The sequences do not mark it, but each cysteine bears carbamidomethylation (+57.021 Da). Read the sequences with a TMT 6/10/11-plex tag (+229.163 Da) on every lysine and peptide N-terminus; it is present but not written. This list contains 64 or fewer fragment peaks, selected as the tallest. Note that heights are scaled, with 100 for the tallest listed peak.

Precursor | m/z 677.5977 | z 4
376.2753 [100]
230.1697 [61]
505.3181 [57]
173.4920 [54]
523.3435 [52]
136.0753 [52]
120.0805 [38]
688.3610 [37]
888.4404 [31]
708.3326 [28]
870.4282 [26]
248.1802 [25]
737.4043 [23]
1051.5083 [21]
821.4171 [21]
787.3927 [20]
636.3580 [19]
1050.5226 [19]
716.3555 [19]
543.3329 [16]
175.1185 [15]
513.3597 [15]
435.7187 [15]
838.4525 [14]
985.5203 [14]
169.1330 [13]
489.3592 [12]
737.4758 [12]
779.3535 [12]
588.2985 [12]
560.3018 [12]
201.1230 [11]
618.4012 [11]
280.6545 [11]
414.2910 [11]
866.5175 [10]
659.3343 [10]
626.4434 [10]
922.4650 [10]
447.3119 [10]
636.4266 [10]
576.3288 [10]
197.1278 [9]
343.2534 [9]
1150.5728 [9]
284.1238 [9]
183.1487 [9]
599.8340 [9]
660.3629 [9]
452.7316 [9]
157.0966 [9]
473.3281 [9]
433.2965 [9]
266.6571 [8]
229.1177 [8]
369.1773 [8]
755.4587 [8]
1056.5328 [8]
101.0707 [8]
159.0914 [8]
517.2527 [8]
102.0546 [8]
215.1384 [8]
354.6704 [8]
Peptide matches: {"WGDAGATYVVESTGVFTTMEK": 0.99}
Modified residues: only the fixed ones
Molecular formula: C116[13C]8H189N25[15N]2O38S
Calculated mass: 2706.3617 Da
Precursor error: +0.0 ppm
Matched intensity: 53%
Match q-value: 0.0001
Measured neutral mass: 2706.362 Da
Order not fixed by the main ion series: W1-D3, V10-V15
Peak identities:
- E immonium, 102.0546
- F immonium, 120.0805
- Y immonium, 136.0753
- int. GV, 157.0966
- W immonium, 159.0914
- int. VE-CO, 201.1230
- int. VE, 229.1177
- cleaved tag, 230.1697
- y1, 376.2753
- y2, 505.3181
- a3, 560.3018
- b3, 588.2985
- y3, 636.3580
- b4, 659.3343
- a5, 688.3610
- b5, 716.3555
- y4, 737.4043
- b6, 787.3927
- y5, 838.4525
- b7-H2O, 870.4282
- b7, 888.4404
- y6, 985.5203
- b8, 1051.5083
- b9, 1150.5728

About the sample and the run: The sample under study is from Sus scrofa domesticus. Conditions of this sample: strain: Large White; material: myocardial tissue. Digested with trypsin. Precursors were fragmented using HCD; instrument: Orbitrap Fusion.